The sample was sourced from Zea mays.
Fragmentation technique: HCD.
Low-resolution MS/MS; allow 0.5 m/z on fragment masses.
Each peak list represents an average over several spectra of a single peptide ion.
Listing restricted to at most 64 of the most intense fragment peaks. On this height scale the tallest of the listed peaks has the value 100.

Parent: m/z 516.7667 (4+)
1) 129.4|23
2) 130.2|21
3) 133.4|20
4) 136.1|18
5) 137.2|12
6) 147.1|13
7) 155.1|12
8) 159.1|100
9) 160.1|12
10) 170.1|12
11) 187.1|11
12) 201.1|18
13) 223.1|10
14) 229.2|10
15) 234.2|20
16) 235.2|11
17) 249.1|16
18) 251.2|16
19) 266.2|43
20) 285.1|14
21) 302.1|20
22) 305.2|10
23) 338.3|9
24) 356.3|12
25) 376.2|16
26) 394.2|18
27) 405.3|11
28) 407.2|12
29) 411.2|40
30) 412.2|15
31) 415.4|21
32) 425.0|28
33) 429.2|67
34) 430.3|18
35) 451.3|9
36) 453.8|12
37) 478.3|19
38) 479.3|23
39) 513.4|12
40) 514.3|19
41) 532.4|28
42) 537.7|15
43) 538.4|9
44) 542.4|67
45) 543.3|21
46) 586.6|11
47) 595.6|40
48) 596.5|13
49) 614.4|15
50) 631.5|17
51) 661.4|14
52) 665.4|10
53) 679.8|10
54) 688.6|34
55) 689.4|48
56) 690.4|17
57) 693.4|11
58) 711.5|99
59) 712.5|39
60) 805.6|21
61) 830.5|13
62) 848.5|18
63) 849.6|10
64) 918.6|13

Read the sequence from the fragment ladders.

Precursor: m/z 516.7667; charge: 4+; neutral mass: 2063.038 Da.

We read the y series from the C-terminus, starting from water plus a proton (19.018):
y1 147.1: +128.1 = K/Q
y2 234.2: +87.1 = S
y3 305.2: +71.0 = A
y4 376.2: +71.0 = A
y5 513.4: +137.2 = H
y6 614.4: +101.0 = T
y7 711.5: +97.1 = P
y8 848.5: +137.0 = H
Between the last y ion and the whole peptide (MH+): 1215.5 = a gap (residues unknown)

b series from the N-terminal end, starting value H+ (1.007):
b2 266.2: +265.2 = possibly H + K/Q (order not shown)
b3 429.2: +163.0 = Y
b4 542.4: +113.2 = L/I
b5 689.4: +147.0 = F

Across the two ladders, b 689.4 to the complement of y 848.5: 527.2 = a gap (residues unknown)

That gives [gap 265.2]YLF[gap 527.2]HPTHAAS(K/Q); these steps do not settle the rest. Leu and Ile weigh the same, so both are written L.

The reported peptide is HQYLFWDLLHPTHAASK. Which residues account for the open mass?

265.2: HQ, 265.117 by calculation
527.2: WDLL, 527.274 by calculation
Whole peptide: calculated 2063.038 Da, measured 2063.038.

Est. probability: 99%
Labelled peaks: 147.1 -> y1 | 234.2 -> y2 | 305.2 -> y3 | 376.2 -> y4 | 513.4 -> y5 | 614.4 -> y6 | 711.5 -> y7 | 848.5 -> y8 | 425.0 -> y8 2+ | 595.6 -> y11 2+ | 688.6 -> y12 2+ | 266.2 -> b2 | 429.2 -> b3 | 542.4 -> b4 | 689.4 -> b5 | 693.4 -> y7-H2O | 249.1 -> b2-NH3 | 411.2 -> b3-H2O | 514.3 -> a4 | 661.4 -> a5 | 136.1 -> imm Y | 159.1 -> imm W | 430.3 -> b3 M+1 | 543.3 -> b4 M+1 | 690.4 -> b5 M+1 | 712.5 -> y7 M+1 | 849.6 -> y8 M+1